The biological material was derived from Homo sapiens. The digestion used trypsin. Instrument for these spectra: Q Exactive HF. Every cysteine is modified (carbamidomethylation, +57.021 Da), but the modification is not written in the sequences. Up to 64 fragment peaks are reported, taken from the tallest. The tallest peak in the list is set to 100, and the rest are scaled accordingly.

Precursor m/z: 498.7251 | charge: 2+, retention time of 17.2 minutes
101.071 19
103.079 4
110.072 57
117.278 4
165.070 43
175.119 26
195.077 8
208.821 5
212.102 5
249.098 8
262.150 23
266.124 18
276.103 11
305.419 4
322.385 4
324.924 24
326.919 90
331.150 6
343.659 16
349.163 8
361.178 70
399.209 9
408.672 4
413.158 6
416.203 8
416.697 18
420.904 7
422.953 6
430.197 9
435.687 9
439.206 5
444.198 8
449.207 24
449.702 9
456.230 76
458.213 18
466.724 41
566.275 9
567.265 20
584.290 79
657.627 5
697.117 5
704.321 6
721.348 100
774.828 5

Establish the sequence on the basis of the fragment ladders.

Since the precursor at m/z 498.7251 has charge 2+, its neutral mass is 995.436 Da.

y series, C-terminal end first, starting from the mass of water plus a proton (19.018):
y1 175.119: +156.101 = R
y2 262.150: +87.031 = S
y3 399.209: +137.059 = H
y4 456.230: +57.021 = G
y5 584.290: +128.060 = Q
y6 721.348: +137.058 = H
Spacing between the final y ion and MH+: 275.09 = a gap (could be M(+15.99) + Q, in either order)

For the b series, read from the N-terminus and start from a proton (1.007):
b2 276.103: +275.096 = a gap (could be M(+15.99) + Q, in either order)
b3 413.158: +137.055 = H

Result: (275.096 Da)HQGHSR, incomplete where a mass is shown.

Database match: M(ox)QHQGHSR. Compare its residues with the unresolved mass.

275.096: M(ox)Q, 275.094 by calculation
The peptide's calculated mass is 995.436 Da.

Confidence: 0.99
Peak identities: 175.12 = y1; 262.15 = y2; 399.21 = y3; 456.23 = y4; 584.29 = y5; 721.35 = y6; 361.18 = y6++; 276.10 = b2; 413.16 = b3; 439.21 = y4-NH3; 566.28 = y5-H2O; 567.27 = y5-NH3; 704.32 = y6-NH3; 416.20 = y7-H2O++; 416.70 = y7-NH3++; 212.10 = b2-CH4SO; 349.16 = b3-CH4SO; 466.72 = p-CH4SO++; 266.12 = internal QH; 101.07 = imm Q; 110.07 = imm H